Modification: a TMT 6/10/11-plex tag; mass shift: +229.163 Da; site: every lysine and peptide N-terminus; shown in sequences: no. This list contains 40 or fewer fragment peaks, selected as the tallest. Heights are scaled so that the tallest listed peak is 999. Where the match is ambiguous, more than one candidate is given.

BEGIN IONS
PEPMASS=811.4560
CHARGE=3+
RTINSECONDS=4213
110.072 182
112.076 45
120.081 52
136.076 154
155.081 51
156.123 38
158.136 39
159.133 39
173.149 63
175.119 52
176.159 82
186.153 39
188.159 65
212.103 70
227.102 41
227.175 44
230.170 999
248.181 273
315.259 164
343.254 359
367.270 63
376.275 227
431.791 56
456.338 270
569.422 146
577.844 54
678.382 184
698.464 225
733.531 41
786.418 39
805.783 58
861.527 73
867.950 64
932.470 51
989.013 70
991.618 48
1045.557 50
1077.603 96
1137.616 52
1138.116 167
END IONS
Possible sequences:
1. LLLEYTDSNYEEKK (99%)
Molecular formula: C102[13C]12H181N20[15N]3O34
Mass error: +0.3 ppm
Share of listed intensity explained: 72%
Bond coverage: 11 of 13
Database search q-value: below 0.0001
Neutral mass: 2431.346 Da
Order not shown by the fragments: T6-D7, S8-N9
Ions assigned: 230.170 whole tag | 343.254 b1 | 456.338 b2 | 376.275 y1 | 698.464 b4 | 678.382 y7^2 | 315.259 a1 | 136.076 immonium Y | 569.422 b3 | 1077.603 b7 | 861.527 b5 | 989.013 y12^2 | 867.950 y10^2 | 367.270 y2^2 | 805.783 p-17^3 | 431.791 y3^2 | 577.844 y5^2 | 932.470 y11^2 | 1045.557 y13^2 | 991.618 y4 | 227.175 int. LL | 733.531 y2 | 786.418 y9^2

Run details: This one is from Equus caballus. Sample conditions: strain: Warmblood; material: gluteus medius muscle; mixed groups: myofibrillar myopathy and control horses in one TMT10 set; extract: RIPA buffer protein extract, tryptic peptides. The peptides result from digestion with trypsin. These spectra were measured on Q Exactive HF.